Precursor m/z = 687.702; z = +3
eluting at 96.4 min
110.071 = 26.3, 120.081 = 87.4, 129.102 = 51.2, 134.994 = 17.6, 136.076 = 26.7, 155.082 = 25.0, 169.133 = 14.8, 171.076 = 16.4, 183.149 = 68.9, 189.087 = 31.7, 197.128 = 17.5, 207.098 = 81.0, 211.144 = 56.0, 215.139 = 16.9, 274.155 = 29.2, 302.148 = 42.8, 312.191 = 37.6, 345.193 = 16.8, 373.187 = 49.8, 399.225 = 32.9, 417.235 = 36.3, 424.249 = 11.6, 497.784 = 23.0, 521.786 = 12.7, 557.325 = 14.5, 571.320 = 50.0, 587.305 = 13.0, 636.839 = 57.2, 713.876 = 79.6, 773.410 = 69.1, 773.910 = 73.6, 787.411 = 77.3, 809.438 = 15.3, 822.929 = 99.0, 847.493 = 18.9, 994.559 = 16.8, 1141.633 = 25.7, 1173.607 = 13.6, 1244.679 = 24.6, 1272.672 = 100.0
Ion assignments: 110.071: immonium H, 120.081: immonium F, 155.082: int PG, 169.133: a2, 183.149: int PL-CO, 189.087: y2-H2O, 197.128: b2, 207.098: y2, 211.144: int PL, 215.139: int LT, 302.148: int PGF, 312.191: int PLT, 373.187: int PGFA, 399.225: y4-H2O, 417.235: y4, 424.249: b7^2, 497.784: b8^2, 571.320: b9^2, 636.839: b10^2, 713.876: b12^2, 787.411: b13^2, 822.929: b14^2, 847.493: b7, 994.559: b8, 1141.633: b9, 1244.679: a10, 1272.672: b10
Peptide call: VPFPRLHFFMPGFAPLTS (prob. 0.90)
Molecular formula: C102H145N23O21S | Monoisotopic mass: 2060.0706 Da | Cleavages seen: 9 of 17

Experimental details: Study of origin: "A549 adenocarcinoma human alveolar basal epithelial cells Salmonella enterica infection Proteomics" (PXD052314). Organisms in this study: Escherichia coli and Homo sapiens. Data were acquired on peptides that had not been treated with a protease. Instrument: Orbitrap Exploris 480, HCD.